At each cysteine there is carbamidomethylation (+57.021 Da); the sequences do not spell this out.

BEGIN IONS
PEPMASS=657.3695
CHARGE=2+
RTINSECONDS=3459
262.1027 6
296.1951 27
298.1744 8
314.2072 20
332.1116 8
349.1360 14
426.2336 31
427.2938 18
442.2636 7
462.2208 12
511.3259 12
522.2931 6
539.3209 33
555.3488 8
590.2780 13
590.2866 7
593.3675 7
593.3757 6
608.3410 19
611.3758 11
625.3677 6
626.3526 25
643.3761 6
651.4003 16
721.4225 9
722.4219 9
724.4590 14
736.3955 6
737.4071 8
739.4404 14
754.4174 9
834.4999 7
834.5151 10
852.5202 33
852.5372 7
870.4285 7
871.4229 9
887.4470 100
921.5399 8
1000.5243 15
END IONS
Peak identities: {"y2 +QD": 262.1027, "y3 +S": 349.1360, "y4 +L": 462.2208, "y5 +Q": 590.2780, "y8 +PSL": 887.4470, "y9 +L": 1000.5243, "b3 +ISI": 314.2072, "b4 +L": 427.2938, "b6 +PS": 611.3758, "b7 +L": 724.4590, "b8 +Q": 852.5202, "y3-NH3": 332.1116, "y8-NH3": 870.4285, "b3-H2O": 296.1951, "b6-H2O": 593.3675, "b8-H2O": 834.5151, "int(LPS)": 298.1744, "int(PSLQ)": 426.2336, "int(SLQL)": 442.2636, "int(PSLQL)": 539.3209, "int(PSLQLS)": 626.3526}
Sequences that fit:
1. ISILPSLQLSQD: 0.99
Chemical formula: C58H100N14O20 | Precursor error: +0.5 ppm | Cleavages seen: 7 of 11 | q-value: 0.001 | Neutral mass: 1312.724 Da

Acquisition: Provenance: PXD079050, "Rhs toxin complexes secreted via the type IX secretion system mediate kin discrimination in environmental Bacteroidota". This sample is of Chryseobacterium nematophagum origin. Proteolytic enzyme: trypsin. MS used: timsTOF HT.